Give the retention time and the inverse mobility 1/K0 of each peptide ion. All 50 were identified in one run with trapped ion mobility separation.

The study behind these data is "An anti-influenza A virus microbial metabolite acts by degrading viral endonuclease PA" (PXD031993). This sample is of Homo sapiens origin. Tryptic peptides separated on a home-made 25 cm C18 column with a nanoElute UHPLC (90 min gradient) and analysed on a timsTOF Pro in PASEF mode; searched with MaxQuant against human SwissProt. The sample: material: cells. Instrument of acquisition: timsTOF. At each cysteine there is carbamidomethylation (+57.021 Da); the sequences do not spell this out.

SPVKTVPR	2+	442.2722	8.7	0.817
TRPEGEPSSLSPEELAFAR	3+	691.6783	50.3	0.865
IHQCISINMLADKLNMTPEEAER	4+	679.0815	61.2	0.935
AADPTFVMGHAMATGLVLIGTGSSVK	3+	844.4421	82.5	1.137
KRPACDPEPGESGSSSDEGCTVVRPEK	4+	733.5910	11.2	0.973
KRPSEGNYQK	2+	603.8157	6.3	0.900
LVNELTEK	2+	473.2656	20.1	0.825
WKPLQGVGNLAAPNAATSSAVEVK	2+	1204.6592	54.9	1.316
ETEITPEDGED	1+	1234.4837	20.9	1.221
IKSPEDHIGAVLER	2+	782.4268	29.6	1.041
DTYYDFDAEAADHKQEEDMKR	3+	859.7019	29.2	1.054
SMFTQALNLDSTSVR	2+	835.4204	63.8	1.081
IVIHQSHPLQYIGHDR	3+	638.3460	24.3	0.920
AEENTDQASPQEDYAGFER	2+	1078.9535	32.2	1.173
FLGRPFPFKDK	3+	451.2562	38.4	0.785
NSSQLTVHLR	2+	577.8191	21.9	0.927
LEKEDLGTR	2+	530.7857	9.1	0.883
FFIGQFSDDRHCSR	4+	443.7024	38.3	0.779
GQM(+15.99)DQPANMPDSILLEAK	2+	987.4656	58.8	1.164
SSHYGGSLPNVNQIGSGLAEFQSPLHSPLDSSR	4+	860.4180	71.3	0.992
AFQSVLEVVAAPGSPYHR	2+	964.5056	63.3	1.238
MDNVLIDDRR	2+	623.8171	26.2	0.956
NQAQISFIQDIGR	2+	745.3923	58.9	1.024
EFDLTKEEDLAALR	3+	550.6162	57.6	0.844
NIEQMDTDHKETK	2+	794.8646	7.9	1.026
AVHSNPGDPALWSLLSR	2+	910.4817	66.5	1.142
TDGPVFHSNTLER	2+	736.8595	24.6	1.013
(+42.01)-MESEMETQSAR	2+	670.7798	30.9	0.994
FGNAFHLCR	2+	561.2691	30.9	0.903
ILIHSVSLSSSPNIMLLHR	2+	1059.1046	61.5	1.347
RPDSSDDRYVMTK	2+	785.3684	10.4	1.039
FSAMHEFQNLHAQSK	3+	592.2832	31.4	0.859
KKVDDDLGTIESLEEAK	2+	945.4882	41.1	1.131
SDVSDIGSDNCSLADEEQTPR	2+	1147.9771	33.8	1.212
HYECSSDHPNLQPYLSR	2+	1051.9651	29.7	1.209
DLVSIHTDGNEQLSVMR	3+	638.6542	50.6	0.853
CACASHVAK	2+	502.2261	6.3	0.875
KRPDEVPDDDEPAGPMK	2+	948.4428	16.8	1.091
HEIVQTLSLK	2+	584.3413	32.7	0.900
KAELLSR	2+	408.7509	10.2	0.784
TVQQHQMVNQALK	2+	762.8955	14.6	1.037
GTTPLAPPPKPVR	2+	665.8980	21.7	0.962
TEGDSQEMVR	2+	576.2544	10.1	0.895
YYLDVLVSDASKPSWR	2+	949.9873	68.0	1.227
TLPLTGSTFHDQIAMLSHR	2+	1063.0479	58.7	1.237
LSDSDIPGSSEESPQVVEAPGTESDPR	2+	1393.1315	43.6	1.324
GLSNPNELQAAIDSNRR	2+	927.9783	38.6	1.162
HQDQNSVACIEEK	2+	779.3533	12.8	1.014
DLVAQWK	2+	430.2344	39.0	0.780
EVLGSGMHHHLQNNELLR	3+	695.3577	25.7	0.928